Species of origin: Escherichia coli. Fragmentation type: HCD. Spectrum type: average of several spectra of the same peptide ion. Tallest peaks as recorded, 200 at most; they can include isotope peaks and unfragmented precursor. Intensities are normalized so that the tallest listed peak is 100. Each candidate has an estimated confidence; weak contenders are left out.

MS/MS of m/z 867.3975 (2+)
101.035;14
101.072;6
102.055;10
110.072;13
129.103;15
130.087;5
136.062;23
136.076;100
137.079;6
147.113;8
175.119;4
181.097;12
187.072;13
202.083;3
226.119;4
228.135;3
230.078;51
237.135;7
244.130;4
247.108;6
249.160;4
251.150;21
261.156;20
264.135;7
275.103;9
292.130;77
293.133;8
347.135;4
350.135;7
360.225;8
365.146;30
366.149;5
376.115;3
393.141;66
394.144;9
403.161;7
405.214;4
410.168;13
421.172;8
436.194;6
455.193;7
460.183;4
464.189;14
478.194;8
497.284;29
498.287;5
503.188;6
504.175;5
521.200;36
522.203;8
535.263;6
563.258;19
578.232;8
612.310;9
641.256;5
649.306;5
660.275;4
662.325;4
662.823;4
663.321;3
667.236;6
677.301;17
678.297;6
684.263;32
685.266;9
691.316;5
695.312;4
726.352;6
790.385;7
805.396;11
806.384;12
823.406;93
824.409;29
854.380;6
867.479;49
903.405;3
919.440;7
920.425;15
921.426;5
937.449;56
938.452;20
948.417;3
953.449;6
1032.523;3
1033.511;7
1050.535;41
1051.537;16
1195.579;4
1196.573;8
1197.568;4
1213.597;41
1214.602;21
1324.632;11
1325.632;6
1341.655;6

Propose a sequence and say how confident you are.
(carb)-GEYQYLNPNDHVNK (secure)

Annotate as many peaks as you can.
m/z 101.035: b1
m/z 101.072: imm Q
m/z 102.055: imm E
m/z 110.072: imm H
m/z 129.103: y1-H2O
m/z 130.087: y1-NH3
m/z 136.076: imm Y
m/z 137.079: imm Y M+1
m/z 147.113: y1
m/z 202.083: a2
m/z 228.135: int LN
m/z 230.078: b2
m/z 237.135: int HV
m/z 244.130: y2-NH3
m/z 261.156: y2
m/z 264.135: int YQ-CO
m/z 292.130: int YQ
m/z 293.133: int YQ M+1
m/z 360.225: y3
m/z 365.146: a3
m/z 366.149: a3 M+1
m/z 393.141: b3
m/z 394.144: b3 M+1
m/z 403.161: int EYQ-H2O
m/z 405.214: int QYL
m/z 421.172: int EYQ
m/z 455.193: int YQY
m/z 464.189: int PNDH
m/z 497.284: y4
m/z 498.287: y4 M+1
m/z 503.188: b4-H2O
m/z 504.175: b4-NH3
m/z 521.200: b4
m/z 522.203: b4 M+1
m/z 563.258: int PNDHV
m/z 612.310: y5
m/z 662.325: y11-H2O 2+
m/z 662.823: y11-NH3 2+
m/z 663.321: y11-NH3 2+ M+1
m/z 667.236: b5-NH3
m/z 677.301: int PNDHVN
m/z 678.297: int PNDHVN M+1
m/z 684.263: b5
m/z 685.266: b5 M+1
m/z 726.352: y6
m/z 805.396: y7-H2O
m/z 806.384: y7-NH3
m/z 823.406: y7
m/z 824.409: y7 M+1
m/z 919.440: y8-H2O
m/z 920.425: y8-NH3
m/z 921.426: y8-NH3 M+1
m/z 937.449: y8
m/z 938.452: y8 M+1
m/z 1032.523: y9-H2O
m/z 1033.511: y9-NH3
m/z 1050.535: y9
m/z 1051.537: y9 M+1
m/z 1195.579: y10-H2O
m/z 1196.573: y10-NH3
m/z 1197.568: y10-NH3 M+1
m/z 1213.597: y10
m/z 1214.602: y10 M+1
m/z 1324.632: y11-NH3
m/z 1325.632: y11-NH3 M+1
m/z 1341.655: y11

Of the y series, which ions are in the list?
y1, y2, y3, y4, y5, y6, y7, y8, y9, y10 and y11.